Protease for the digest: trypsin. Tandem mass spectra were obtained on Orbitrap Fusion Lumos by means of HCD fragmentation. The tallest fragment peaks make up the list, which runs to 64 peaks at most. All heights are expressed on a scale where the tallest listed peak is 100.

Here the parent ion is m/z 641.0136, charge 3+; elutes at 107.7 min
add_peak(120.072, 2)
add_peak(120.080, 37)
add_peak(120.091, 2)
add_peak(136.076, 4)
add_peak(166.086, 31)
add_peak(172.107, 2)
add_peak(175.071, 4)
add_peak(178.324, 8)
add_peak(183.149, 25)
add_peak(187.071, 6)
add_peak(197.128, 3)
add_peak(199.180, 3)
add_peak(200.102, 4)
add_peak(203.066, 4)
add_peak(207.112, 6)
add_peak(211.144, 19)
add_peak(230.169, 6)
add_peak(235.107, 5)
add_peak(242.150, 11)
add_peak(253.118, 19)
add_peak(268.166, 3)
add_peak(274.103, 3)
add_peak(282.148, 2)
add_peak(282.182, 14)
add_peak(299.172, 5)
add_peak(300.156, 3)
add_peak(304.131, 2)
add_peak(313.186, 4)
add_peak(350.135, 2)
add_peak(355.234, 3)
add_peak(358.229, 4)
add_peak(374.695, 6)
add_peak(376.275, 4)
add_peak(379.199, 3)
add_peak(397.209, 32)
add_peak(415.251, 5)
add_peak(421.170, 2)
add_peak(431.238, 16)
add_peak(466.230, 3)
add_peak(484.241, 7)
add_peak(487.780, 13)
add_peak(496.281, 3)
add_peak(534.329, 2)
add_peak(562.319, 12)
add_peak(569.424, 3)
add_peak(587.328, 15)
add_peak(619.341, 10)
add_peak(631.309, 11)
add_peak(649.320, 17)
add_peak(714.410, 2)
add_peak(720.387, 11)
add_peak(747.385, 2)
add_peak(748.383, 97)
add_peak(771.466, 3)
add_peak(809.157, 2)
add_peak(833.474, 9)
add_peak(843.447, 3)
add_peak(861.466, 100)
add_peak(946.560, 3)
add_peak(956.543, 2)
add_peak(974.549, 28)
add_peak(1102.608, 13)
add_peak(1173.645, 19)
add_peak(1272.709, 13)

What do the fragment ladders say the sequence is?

With m/z 641.0136 and charge 3+, the precursor has a neutral mass of 1920.019 Da.

y series, C-terminal residue first, counted from water plus a proton (19.018):
y1 166.086: +147.068 = F
y2 253.118: +87.032 = S
y? 649.320: +396.202 = a gap, not read here
End of the y ladder to MH+: 1271.71 = a gap, not read here

b series, N-terminal residue first, counted from a proton (1.007):
b1 358.229: +357.222 = Q with the terminal +229.16
b2 415.251: +57.022 = G
b3 562.319: +147.068 = F
b4 619.341: +57.022 = G
b5 748.383: +129.042 = E
b6 861.466: +113.083 = L/I
b7 974.549: +113.083 = L/I
b8 1102.608: +128.059 = Q
b9 1173.645: +71.037 = A
b10 1272.709: +99.064 = V

Reading, N- to C-terminus: (tmt)-QGFGELLQAV[gap 396.202]SF (unresolved stretches are given as masses). Mass does not tell L from I, so L stands for either.

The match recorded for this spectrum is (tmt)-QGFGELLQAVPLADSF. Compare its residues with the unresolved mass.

396.202 Da is PLAD, whose residues add up to 396.201.
Total: 1920.020 Da calculated, 1920.019 Da from the precursor.

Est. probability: 99%
Annotation:
- 861.466: b6
- 748.383: b5
- 120.080: imm F
- 397.209: internal-PLAD
- 166.086: y1
- 974.549: b7
- 183.149: internal-PL-CO
- 253.118: y2
- 1173.645: b9
- 211.144: internal-PL
- 649.320: y6
- 282.182: internal-PLA
- 1102.608: b8
- 1272.709: b10
- 562.319: b3
- 720.387: a5
- 631.309: y6-H2O
- 242.150: internal-LQ
- 619.341: b4
- 833.474: a6
- 484.241: internal-PLADS
- 230.169: tag ion
- 187.071: internal-GE
- 235.107: y2-H2O
- 299.172: internal-QAV
- 415.251: b2
- 203.066: internal-DS
- 313.186: internal-LQA
- 358.229: b1
- 175.071: internal-DS-CO
- 200.102: internal-QA
- 197.128: internal-VP
- 355.234: internal-LLQ
- 268.166: internal-AVP
- 300.156: internal-GEL
- 274.103: internal-ADS
- 946.560: a7
- 350.135: y3-H2O
- 421.170: y4-H2O
- 172.107: internal-QA-CO
- 534.329: a3
- 956.543: b7-H2O